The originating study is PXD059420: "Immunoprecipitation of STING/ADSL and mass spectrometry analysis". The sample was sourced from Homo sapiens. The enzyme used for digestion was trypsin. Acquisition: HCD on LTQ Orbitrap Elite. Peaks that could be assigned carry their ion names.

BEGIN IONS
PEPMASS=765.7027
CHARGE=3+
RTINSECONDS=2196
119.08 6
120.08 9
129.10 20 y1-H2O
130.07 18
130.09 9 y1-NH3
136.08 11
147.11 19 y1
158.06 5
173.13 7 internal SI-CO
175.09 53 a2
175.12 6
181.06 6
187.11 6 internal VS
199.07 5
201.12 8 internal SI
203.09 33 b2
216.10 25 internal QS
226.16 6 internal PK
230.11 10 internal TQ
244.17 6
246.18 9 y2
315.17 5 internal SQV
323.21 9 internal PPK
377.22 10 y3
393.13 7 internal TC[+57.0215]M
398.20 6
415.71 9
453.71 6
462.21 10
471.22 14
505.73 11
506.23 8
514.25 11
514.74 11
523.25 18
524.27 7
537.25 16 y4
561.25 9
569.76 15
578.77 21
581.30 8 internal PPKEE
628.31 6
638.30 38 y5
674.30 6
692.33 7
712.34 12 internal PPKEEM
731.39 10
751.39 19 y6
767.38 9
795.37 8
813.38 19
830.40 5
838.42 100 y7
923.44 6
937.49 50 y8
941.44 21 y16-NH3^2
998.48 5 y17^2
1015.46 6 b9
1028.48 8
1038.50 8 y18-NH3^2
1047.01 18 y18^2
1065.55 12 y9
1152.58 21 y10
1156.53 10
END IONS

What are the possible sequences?
MAPPKEEMTQSQVSITC[+57.0215]MVK
Confidence: 99%
Next best: none

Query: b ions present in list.
b2 and b9.